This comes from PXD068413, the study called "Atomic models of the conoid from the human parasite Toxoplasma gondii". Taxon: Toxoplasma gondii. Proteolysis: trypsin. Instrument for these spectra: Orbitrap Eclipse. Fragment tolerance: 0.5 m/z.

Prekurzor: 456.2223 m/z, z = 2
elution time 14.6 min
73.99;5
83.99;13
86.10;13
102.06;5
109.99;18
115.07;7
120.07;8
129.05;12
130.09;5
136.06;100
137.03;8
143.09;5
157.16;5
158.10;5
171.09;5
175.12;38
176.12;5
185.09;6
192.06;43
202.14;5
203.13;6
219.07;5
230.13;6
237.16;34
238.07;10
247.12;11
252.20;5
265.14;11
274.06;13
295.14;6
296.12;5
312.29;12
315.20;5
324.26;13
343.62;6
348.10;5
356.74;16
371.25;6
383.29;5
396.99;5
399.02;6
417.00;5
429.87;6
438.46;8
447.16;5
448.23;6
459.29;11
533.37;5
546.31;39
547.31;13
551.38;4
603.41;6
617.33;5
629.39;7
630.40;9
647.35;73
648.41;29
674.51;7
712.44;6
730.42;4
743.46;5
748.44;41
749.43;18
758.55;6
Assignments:
175.12: y(1)
312.29: y(2)
459.29: y(3)
546.31: y(4)
647.35: y(5)
324.26: y(5)^2
748.44: y(6)
265.14: b(2)
157.16: y(1)-H2O
158.10: y(1)-NH3
295.14: y(2)-NH3
629.39: y(5)-H2O
630.40: y(5)-NH3
730.42: y(6)-H2O
247.12: b(2)-H2O
348.10: b(3)-H2O
237.16: a(2)
109.99: imm. H
120.07: imm. F
547.31: y(4) 13C
648.41: y(5) 13C
749.43: y(6) 13C
Proposed sequence: YTTSFHR
Estimated confidence: 99%
Modifications: none; Chemical formula: C41H58N12O12; Precursor mass error: +0.4 ppm; Intensity explained: 50%; Bond coverage: 6 of 6; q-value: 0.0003; Protein: Rhoptry neck protein RON3 (RON3, S8EX30); Location: 901-907; Neutral mass: 910.430 Da; Stretches of unproven order: none